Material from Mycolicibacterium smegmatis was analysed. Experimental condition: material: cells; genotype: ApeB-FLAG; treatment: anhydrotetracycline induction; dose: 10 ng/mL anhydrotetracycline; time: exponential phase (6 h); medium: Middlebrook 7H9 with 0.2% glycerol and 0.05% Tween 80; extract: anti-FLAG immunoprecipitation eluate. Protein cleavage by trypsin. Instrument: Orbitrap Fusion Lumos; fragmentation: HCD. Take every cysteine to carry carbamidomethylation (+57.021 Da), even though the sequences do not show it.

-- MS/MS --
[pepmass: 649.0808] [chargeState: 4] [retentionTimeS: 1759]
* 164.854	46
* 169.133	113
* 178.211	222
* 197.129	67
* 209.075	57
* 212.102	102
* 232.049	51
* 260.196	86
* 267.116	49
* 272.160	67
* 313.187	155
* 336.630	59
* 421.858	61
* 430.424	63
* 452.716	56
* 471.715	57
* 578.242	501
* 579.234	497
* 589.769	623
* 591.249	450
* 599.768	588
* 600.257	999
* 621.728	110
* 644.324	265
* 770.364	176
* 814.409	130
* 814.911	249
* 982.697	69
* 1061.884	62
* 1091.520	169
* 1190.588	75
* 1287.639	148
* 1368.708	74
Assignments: 644.324: y11++; 814.911: y15++ iso1; 770.364: b8; 1091.520: y9; 1287.639: y11; 814.409: y15++; 1190.588: y10; 1368.708: y12-H2O
Top hit: STVEAAPNPVSGPVPVPVEEHHSTR
Confidence: 0.60
Alternative assignments: none of these (confidence 0.40)